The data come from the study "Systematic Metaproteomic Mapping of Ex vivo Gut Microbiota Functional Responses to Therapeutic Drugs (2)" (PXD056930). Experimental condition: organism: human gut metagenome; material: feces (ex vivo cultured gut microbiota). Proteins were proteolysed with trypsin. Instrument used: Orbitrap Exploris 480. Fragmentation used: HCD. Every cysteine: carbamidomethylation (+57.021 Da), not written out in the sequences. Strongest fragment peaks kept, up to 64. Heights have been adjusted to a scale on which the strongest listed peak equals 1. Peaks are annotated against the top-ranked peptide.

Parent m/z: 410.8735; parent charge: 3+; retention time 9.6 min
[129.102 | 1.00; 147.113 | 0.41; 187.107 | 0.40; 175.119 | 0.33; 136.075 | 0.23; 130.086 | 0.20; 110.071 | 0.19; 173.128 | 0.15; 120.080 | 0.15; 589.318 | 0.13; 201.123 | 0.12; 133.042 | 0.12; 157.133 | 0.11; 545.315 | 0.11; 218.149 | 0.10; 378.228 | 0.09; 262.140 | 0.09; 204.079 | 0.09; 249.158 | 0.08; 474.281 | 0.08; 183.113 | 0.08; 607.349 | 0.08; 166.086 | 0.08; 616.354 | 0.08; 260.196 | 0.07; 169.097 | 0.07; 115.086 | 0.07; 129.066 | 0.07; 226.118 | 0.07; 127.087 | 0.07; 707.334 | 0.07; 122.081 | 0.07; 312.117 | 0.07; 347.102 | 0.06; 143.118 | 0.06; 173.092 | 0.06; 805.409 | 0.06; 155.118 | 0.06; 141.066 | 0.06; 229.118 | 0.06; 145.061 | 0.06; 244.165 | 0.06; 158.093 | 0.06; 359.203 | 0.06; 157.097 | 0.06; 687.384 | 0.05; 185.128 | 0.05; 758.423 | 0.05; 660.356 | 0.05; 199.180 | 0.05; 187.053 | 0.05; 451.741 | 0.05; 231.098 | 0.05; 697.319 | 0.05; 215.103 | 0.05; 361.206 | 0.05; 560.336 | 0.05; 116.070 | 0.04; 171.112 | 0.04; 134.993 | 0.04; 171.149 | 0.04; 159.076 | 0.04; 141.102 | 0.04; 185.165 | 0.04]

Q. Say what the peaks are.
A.
m/z 158.093: y1-NH3
m/z 175.119: y1
m/z 187.107: a2
m/z 215.103: b2
m/z 474.281: y4
m/z 545.315: y5
m/z 616.354: y6
m/z 687.384: y7
m/z 758.423: y8

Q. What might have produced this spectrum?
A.
1. DVEEAAAAGNKR [0.99]